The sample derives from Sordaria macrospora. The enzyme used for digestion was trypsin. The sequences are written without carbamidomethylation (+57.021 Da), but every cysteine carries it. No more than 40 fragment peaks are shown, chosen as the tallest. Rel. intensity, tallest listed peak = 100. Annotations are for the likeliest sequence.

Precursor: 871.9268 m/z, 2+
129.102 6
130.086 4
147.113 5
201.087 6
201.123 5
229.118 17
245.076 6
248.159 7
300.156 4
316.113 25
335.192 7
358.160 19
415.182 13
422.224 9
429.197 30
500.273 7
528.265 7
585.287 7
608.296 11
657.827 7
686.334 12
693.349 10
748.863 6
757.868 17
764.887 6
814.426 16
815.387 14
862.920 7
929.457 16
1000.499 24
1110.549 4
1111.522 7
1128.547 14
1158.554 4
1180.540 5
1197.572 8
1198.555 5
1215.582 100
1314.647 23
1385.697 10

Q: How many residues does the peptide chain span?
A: Residues: 16.

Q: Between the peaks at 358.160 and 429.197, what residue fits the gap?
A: Measured gap 71.037 versus residue mass 71.037: a match to alanine (A).

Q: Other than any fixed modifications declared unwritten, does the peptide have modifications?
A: Nope.

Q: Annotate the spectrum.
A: 147.113 = y(1); 248.159 = y(2); 335.192 = y(3); 422.224 = y(4); 585.287 = y(5); 686.334 = y(6); 814.426 = y(7); 929.457 = y(8); 1000.499 = y(9); 1128.547 = y(10); 1215.582 = y(11); 608.296 = y(11) 2+; 1314.647 = y(12); 657.827 = y(12) 2+; 1385.697 = y(13); 693.349 = y(13) 2+; 757.868 = y(14) 2+; 815.387 = y(15) 2+; 229.118 = b(2); 358.160 = b(3); 429.197 = b(4); 528.265 = b(5); 1158.554 = b(11); 129.102 = y(1)-H2O; 130.086 = y(1)-NH3; 1110.549 = y(10)-H2O; 1111.522 = y(10)-NH3; 1197.572 = y(11)-H2O; 1198.555 = y(11)-NH3; 748.863 = y(14)-H2O 2+; 201.123 = a(2); 500.273 = a(5); 862.920 = precursor-H2O 2+; 201.087 = int EA; 245.076 = int DE; 300.156 = int EAV; 316.113 = int DEA; 415.182 = int DEAV

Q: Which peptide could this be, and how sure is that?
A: IDEAVSQADKTYSSTK 0.99

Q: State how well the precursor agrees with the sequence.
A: Calculated m/z 871.9258 implies an error of +1.2 ppm.

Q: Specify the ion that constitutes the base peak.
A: The peak at m/z 1215.582 comes from y(11), that is, the last 11 residues (SQADKTYSSTK), charge 1+.

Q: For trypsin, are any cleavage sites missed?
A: Cleavage was missed after K10, for a total of 1.

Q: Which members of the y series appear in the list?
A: y1, y2, y3, y4, y5, y6, y7, y8, y9, y10, y11, y12, y13, y14 and y15.